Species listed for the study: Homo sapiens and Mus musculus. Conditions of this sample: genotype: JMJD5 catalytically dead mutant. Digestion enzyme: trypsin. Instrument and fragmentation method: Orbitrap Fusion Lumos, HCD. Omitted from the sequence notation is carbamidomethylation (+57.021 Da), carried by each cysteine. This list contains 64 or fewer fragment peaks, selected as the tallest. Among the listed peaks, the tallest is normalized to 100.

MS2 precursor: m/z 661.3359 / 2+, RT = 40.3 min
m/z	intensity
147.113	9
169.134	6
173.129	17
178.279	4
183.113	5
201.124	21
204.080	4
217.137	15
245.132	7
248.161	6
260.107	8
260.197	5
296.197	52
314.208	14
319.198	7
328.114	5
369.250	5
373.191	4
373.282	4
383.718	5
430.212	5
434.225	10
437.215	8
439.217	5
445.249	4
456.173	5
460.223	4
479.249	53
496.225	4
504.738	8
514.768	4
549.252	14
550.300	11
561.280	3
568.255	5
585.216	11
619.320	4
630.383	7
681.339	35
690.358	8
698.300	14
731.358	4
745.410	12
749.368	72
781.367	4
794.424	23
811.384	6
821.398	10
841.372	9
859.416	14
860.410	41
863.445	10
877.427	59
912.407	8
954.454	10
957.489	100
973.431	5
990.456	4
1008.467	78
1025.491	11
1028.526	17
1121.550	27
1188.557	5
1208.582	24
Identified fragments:
- y1, 147.113
- y2, 248.161
- y3, 319.198
- y4, 434.225
- y5, 549.252
- y7, 749.368
- y8, 877.427
- y8^2, 439.217
- y9, 1008.467
- y9^2, 504.738
- y10, 1121.550
- y10^2, 561.280
- y11, 1208.582
- b2, 201.124
- b3, 314.208
- b4, 445.249
- y7-H2O, 731.358
- y8-H2O, 859.416
- y8-H2O^2, 430.212
- y9-H2O, 990.456
- y9-NH3^2, 496.225
- b2-H2O, 183.113
- b3-H2O, 296.197
- a2, 173.129
- internal LM-CO, 217.137
- internal LM, 245.132
- internal MQ, 260.107
- internal LMQ, 373.191
- internal SLMQ, 460.223
Peptide candidates:
#1 LSLMQSLDDATK, 0.99
Molecular formula: C55H96N14O21S
Precursor error: -1.7 ppm
Share of listed intensity explained: 51%
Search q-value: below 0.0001
Measured neutral mass: 1320.657 Da
Residues whose order the peaks leave open: S6-L7
Probable co-eluting peptide: LGHELMLCAPDDQELLK, charge 3, m/z 661.33; its peaks: y2 260.197, y3 373.282, b4 437.215, b5 550.300, y5 630.383, b6 681.339, y6 745.410, b7 794.424, b8 954.454, y8 957.489, b9 1025.491, y9 1028.526, y10 1188.557